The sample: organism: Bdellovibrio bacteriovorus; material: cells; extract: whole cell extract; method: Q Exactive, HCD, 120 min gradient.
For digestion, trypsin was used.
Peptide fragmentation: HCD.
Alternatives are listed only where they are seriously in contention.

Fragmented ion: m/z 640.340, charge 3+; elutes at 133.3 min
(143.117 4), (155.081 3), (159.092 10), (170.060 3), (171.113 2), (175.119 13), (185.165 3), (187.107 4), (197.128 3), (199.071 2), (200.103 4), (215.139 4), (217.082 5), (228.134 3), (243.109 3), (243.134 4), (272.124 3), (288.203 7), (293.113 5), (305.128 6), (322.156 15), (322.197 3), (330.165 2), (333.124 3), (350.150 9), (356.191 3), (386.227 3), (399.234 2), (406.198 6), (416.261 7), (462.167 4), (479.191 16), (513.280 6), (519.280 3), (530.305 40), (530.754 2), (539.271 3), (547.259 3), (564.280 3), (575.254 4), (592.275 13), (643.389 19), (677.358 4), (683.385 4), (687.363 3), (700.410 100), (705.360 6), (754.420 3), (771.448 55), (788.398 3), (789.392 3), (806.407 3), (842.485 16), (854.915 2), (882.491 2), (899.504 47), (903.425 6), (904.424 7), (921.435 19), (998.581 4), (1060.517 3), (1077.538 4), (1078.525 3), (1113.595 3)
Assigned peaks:
175.119 y1
288.203 y2
416.261 y3
530.305 y4
643.389 y5
322.197 y5^2+
700.410 y6
771.448 y7
386.227 y7^2+
842.485 y8
899.504 y9
998.581 y10
1113.595 y11
350.150 b2
479.191 b3
592.275 b4
705.360 b5
806.407 b6
921.435 b7
399.234 y3-17
513.280 y4-17
683.385 y6-17
754.420 y7-17
788.398 b6-18
903.425 b7-18
322.156 a2
564.280 a4
143.117 GL-28 internal
171.113 GL internal
197.128 LT-18 internal
199.071 TD-18 internal
200.103 GAA internal
215.139 LT internal
217.082 TD internal
228.134 LN internal
243.109 NQ internal
243.134 EL internal
272.124 DVG internal
293.113 YE internal
330.165 LTD internal
356.191 LNQ internal
406.198 YEL internal
519.280 YELL internal
159.092 imm. W
Possible identities: {"WYELLTDVGAAGLNQLR": 0.99}
PTMs: none
Elemental formula: C87H135N23O26
Matched intensity: 88%
Source protein: Tyrosine--tRNA ligase (tyrS, Q6MNQ2)
Position in protein: 263-279
Protein's organism: Bdellovibrio bacteriovorus
Precursor neutral mass: 1917.998 Da
Residues whose order the peaks leave open: W1-Y2